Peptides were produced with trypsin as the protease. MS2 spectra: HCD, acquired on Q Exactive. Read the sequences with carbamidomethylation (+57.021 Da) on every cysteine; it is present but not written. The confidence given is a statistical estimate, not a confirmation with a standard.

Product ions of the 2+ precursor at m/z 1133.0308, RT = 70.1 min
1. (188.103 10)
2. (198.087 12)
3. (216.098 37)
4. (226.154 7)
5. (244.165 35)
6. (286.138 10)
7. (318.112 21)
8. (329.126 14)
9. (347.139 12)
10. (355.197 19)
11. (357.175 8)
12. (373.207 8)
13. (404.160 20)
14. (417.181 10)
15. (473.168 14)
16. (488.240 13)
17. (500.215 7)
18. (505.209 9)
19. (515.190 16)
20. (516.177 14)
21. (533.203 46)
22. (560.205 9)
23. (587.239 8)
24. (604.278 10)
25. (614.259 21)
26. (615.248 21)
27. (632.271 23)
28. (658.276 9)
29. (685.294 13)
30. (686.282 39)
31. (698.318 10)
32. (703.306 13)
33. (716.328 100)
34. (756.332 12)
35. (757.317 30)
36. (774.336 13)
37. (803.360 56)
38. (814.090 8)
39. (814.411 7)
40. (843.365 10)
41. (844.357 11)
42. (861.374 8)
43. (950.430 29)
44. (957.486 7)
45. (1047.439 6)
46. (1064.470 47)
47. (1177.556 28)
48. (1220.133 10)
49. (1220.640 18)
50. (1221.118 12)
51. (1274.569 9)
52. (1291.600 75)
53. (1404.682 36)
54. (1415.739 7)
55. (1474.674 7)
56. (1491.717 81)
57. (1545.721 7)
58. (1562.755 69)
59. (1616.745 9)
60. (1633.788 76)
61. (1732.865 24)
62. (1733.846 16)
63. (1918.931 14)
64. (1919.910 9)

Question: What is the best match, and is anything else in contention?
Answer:
* NTMGEVAASINLNFSPMDEPK (99%)

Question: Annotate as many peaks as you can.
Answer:
a2: 188.10
b2-H2O: 198.09
b2: 216.10
y2-H2O: 226.15
y2: 244.17
internal GEV: 286.14
internal MGE: 318.11
b3-H2O: 329.13
b3: 347.14
y3-H2O: 355.20
internal GEVA: 357.18
y3: 373.21
b4: 404.16
internal MGEV: 417.18
internal PMDE: 473.17
y4: 488.24
a5: 505.21
b5-H2O: 515.19
b5-NH3: 516.18
b5: 533.20
a6: 604.28
b6-H2O: 614.26
b6-NH3: 615.25
b6: 632.27
b7-H2O: 685.29
b7-NH3: 686.28
y6-H2O: 698.32
b7: 703.31
y6: 716.33
b8-H2O: 756.33
b8-NH3: 757.32
y7: 803.36
b9-H2O: 843.37
b9-NH3: 844.36
b9: 861.37
y8: 950.43
y9-NH3: 1047.44
y9: 1064.47
y10: 1177.56
y11-NH3: 1274.57
y11: 1291.60
y12: 1404.68
y13: 1491.72
y14-NH3: 1545.72
y14: 1562.76
y15: 1633.79
y16: 1732.87
y18: 1918.93